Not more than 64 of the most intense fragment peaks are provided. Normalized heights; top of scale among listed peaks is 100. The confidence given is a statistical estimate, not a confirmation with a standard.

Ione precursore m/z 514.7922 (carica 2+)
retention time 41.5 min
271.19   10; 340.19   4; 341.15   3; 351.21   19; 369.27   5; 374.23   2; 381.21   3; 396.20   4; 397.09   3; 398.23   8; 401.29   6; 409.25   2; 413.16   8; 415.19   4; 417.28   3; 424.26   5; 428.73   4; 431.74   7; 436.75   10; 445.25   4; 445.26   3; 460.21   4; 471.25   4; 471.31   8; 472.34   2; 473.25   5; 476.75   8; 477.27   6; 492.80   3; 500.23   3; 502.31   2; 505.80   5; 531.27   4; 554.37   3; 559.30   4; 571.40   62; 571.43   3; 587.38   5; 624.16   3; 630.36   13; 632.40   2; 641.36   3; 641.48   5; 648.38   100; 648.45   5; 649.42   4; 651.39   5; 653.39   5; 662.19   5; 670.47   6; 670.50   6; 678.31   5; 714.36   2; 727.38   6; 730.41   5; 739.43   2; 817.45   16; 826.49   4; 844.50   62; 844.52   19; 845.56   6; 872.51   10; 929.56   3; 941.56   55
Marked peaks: 351.21 [y3 +FGK]; 648.38 [y6 +PSL]; 374.23 [y7++ +V]; 844.50 [y8 +P]; 941.56 [y9 +P]; 381.21 [b4]; 630.36 [y6-H2O]; 730.41 [y7-NH3]; 826.49 [y8-H2O]; 505.80 [parent-H2O++]; 445.25 [int. PSLF]
Candidates, best first:
- SPPVPSLFGK	90%
Mods: none; Monoisotopic mass: 1027.5702 Da; Cleavages seen: 5 of 9; Residues the ladder does not order: P5-L7, F8-K10

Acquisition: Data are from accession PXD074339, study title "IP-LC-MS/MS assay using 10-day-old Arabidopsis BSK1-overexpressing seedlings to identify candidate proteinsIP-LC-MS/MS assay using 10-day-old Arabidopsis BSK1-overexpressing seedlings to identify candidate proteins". This sample is of Arabidopsis thaliana origin. Sample details: material: seedlings; time: 10 days; extract: anti-GFP immunoprecipitation. Proteolysis: trypsin. The instrument in this experiment was timsTOF Pro; ions were fragmented by CID.